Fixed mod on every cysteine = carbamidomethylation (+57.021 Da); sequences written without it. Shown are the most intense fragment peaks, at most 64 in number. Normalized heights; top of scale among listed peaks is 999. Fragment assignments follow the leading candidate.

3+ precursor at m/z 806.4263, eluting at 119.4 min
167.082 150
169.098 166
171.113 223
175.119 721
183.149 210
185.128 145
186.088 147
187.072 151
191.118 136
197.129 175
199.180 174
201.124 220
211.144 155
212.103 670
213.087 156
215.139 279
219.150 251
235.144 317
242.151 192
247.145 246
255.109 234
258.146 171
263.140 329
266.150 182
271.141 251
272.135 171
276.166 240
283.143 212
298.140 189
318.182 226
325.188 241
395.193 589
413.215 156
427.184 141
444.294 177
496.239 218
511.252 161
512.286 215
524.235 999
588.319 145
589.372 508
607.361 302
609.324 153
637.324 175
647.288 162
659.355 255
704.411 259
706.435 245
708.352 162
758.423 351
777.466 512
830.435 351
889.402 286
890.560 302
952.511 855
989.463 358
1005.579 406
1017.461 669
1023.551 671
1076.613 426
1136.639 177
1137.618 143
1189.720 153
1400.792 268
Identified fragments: y1 175.119 | y4 444.294 | y5 607.361 | y6 706.435 | y7 777.466 | y8 890.560 | y9 1005.579 | y10 1076.613 | y13 1400.792 | b2 272.135 | b8 889.402 | b9 1017.461 | b2-NH3 255.109 | a9 989.463 | int(PNL) 325.188 | int(PNLAD) 511.252
Candidate peptides: {"DRPFMGGQQPNLADLAVYGVLR": "99%"}
PTMs: none | Calculated mass: 2416.2321 Da | Matched intensity: 30% | Source protein: Prostaglandin E synthase 2 (PTGES2, A0ABI7YMH3) | Organism: Felis catus | Observed mass: 2416.257 Da

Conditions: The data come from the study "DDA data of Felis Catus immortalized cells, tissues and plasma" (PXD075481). organism=Felis catus. Protease: trypsin. Instrument: Q Exactive HF (fragmentation by HCD).